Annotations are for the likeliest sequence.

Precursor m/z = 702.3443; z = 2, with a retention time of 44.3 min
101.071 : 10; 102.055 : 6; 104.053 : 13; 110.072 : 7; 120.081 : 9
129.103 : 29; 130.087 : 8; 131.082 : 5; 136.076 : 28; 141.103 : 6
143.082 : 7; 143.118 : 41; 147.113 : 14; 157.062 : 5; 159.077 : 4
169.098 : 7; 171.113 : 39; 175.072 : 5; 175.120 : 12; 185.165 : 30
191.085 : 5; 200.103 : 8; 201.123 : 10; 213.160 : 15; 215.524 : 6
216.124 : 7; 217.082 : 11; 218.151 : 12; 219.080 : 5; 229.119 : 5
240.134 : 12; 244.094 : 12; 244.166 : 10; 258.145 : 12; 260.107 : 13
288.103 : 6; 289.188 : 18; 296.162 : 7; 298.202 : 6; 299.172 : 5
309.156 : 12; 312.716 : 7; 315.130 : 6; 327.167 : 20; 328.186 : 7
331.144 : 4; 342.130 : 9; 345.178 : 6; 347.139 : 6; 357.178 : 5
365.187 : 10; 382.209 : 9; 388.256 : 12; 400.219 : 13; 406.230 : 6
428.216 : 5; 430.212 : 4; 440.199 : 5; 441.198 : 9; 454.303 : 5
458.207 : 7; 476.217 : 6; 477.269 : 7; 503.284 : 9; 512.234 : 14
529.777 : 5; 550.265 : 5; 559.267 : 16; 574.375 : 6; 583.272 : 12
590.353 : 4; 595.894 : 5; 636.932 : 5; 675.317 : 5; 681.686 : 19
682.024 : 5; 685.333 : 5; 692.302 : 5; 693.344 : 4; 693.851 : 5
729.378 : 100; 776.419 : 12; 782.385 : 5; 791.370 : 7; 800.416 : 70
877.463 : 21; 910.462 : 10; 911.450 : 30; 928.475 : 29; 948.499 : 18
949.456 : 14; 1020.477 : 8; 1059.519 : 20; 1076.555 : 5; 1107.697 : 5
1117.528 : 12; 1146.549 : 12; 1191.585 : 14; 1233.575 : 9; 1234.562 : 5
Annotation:
- 147.113: y1 +K
- 218.151: y2 +A
- 289.188: y3 +A
- 388.256: y4 +V
- 503.284: y5 +D
- 729.378: y7 +PE
- 800.416: y8 +A
- 928.475: y9 +Q
- 1059.519: y10 +M
- 1146.549: y11 +S
- 1233.575: y12 +S
- 171.113: b2 +GL
- 258.145: b3 +S
- 345.178: b4 +S
- 476.217: b5 +M
- 675.317: b7 +QA
- 129.103: y1-H2O
- 130.087: y1-NH3
- 201.123: y2-NH3
- 910.462: y9-H2O
- 911.450: y9-NH3
- 240.134: b3-H2O
- 327.167: b4-H2O
- 458.207: b5-H2O
- 143.118: a2
- 693.344: precursor-H2O++
- 141.103: int AP-CO
- 143.082: int AA
- 157.062: int SS-H2O
- 169.098: int AP
- 175.072: int SS
- 191.085: int SM-CO
- 200.103: int QA
- 219.080: int SM
- 260.107: int MQ
- 331.144: int MQA
- 342.130: int PED
- 347.139: int SMQ
- 357.178: int DVAA
- 441.198: int PEDV
- 512.234: int PEDVA
- 583.272: int PEDVAA
- 101.071: immonium Q
- 102.055: immonium E
- 104.053: immonium M
- 693.851: precursor-H2O++ isotope
Proposed peptide: GLSSMQAPEDVAAK
Probability correct: 0.99
Other possibilities: none in contention
Modified residues: none
Molecular formula: C58H98N16O22S
Theoretical neutral mass: 1402.6762 Da
Share of listed intensity explained: 59%
Bonds covered: 11 of 13
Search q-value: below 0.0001
Observed mass: 1402.674 Da
Residues whose order the peaks leave open: G1-L2, P8-E9

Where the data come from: Digestion protease: trypsin. Peptides were fragmented with HCD and the spectra were recorded on Q Exactive HF-X.